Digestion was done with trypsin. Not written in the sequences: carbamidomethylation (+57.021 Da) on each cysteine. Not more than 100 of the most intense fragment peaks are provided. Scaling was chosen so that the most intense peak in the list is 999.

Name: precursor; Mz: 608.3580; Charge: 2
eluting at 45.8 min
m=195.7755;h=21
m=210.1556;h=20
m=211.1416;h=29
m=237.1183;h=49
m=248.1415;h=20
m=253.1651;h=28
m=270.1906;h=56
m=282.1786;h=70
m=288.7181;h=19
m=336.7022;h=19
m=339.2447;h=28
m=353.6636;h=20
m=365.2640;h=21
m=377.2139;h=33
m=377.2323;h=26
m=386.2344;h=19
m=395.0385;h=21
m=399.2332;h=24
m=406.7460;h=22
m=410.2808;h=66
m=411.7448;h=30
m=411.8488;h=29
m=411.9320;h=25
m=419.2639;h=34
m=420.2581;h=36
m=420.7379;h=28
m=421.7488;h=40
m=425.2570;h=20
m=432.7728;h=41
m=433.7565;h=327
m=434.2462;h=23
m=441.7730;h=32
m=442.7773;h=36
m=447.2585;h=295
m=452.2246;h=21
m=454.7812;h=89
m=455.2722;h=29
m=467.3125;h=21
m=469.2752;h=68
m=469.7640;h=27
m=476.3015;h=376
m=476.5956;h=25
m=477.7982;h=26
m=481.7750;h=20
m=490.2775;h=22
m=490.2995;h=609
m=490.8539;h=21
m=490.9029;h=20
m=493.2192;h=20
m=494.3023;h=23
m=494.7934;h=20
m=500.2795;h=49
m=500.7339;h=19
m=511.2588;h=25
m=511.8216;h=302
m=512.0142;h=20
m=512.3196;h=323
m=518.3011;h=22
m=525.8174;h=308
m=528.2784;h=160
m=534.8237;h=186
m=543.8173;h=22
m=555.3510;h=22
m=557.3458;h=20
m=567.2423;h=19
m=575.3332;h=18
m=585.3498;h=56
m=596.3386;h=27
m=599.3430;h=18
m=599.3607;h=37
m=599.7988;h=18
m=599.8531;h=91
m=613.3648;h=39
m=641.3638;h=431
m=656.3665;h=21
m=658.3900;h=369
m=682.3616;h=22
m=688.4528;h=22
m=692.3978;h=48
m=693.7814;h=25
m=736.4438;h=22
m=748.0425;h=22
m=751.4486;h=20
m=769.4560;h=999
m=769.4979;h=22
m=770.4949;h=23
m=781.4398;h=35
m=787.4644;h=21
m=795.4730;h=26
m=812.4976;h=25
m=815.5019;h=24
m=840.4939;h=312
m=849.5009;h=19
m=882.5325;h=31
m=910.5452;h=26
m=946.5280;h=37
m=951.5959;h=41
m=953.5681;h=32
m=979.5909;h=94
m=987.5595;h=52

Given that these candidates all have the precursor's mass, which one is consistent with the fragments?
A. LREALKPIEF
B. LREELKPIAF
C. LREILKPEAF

B
Matched b and y ions stand at 4 for A, 11 for B and 7 for C.

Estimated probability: 99%
Assigned peaks: 211.1416 int PI, 253.1651 b2-NH3, 270.1906 b2, 282.1786 int PIA, 399.2332 b3, 433.7565 b7^2+, 447.2585 y4, 490.2995 b8^2+, 500.2795 a4, 525.8174 b9^2+, 528.2784 b4, 599.3607 prec-H2O^2+, 599.8531 prec-NH3^2+, 613.3648 a5, 641.3638 b5, 751.4486 b6-H2O, 769.4560 b6, 946.5280 y8, 951.5959 a8, 979.5909 b8